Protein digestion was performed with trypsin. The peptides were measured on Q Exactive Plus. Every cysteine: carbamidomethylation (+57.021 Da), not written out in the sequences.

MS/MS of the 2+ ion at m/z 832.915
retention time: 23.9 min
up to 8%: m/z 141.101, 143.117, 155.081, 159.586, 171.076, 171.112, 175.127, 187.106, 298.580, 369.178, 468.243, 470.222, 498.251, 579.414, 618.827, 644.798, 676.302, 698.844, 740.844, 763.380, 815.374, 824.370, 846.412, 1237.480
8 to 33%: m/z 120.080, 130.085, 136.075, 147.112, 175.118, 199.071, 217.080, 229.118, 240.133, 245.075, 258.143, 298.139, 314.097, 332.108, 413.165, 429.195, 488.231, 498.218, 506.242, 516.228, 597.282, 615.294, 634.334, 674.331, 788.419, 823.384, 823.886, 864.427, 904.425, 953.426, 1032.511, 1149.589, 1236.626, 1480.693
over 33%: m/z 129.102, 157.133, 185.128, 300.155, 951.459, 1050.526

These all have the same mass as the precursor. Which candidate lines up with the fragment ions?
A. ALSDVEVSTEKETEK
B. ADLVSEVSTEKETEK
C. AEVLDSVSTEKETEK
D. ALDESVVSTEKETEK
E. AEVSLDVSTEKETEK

ALDESVVSTEKETEK, choice D. Matched fragment ions of the b and y series: 11 for A, 9 for B, 9 for C, 16 for D and 9 for E.

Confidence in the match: almost certain
Assignments:
147.112 y1
506.242 y4
634.334 y5
763.380 y6
864.427 y7
951.459 y8
1050.526 y9
1149.589 y10
1236.626 y11
1480.693 y13
740.844 y13^2
185.128 b2
300.155 b3
429.195 b4
516.228 b5
615.294 b6
129.102 y1-H2O
130.085 y1-NH3
258.143 y2-H2O
488.231 y4-H2O
846.412 y7-H2O
1032.511 y9-H2O
674.331 y12-H2O^2
498.218 b5-H2O
597.282 b6-H2O
157.133 a2
187.106 int(SV)
199.071 int(ES-H2O)
217.080 int(ES)
229.118 int(LD)
245.075 int(DE)
314.097 int(DES-H2O)
332.108 int(DES)